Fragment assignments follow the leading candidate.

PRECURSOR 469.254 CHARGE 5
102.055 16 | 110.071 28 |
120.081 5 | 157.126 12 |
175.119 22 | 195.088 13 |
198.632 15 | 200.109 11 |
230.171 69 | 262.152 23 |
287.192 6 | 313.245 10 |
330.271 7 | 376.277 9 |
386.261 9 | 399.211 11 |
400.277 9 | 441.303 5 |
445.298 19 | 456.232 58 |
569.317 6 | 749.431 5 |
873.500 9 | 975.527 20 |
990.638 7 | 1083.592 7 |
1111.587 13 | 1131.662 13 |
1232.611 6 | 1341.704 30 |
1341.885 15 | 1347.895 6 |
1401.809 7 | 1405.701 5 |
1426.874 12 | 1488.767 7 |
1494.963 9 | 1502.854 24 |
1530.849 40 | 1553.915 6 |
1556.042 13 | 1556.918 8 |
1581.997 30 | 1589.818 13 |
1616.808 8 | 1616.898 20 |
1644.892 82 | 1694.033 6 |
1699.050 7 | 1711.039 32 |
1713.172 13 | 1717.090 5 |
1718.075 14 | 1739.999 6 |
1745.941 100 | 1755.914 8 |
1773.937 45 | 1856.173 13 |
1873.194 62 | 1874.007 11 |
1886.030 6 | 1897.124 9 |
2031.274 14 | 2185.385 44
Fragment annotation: {"y1+": 175.119, "y2+": 262.152, "y3+": 399.211, "y3++": 200.109, "y4+": 456.232, "y5+": 569.317, "b1+": 287.192, "b2+": 400.277, "b6+": 1131.662, "b8+": 1401.809, "b9+": 1530.849, "b10+": 1644.892, "b11+": 1773.937, "b11-H2O+": 1755.914, "a9+": 1502.854, "a10+": 1616.898, "a11+": 1745.941, "imm. E": 102.055, "imm. H": 110.071, "cleaved tag": 230.171}
Proposed peptide: (+229.16)-GIC(+57.02)VK(+229.16)DRNENEIGHSR - 0.99
Chemical formula: C91[13C]8H166N30[15N]2O31S
Intensity explained: 51%
Bonds covered: 11 of 15
Organism: Homo sapiens
Stretches of unproven order: C3-D6, R7-N8

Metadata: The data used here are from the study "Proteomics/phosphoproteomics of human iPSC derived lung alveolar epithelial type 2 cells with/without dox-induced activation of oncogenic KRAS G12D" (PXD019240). The sample derives from Homo sapiens. Sample details: strain: iPSC line with NKX2-1 GFP and SFTPC tdTomato reporters; material: iPSC-derived alveolar epithelial type 2 cells; genotype: doxycycline-inducible KRAS G12D in AAVS1; extract: whole proteome; tmt mix: doxycycline vs vehicle. Enzyme: trypsin. Mass spectrometer used: Q Exactive HF-X. Fragments with a clear isotope pattern were recalculated as singly charged ions.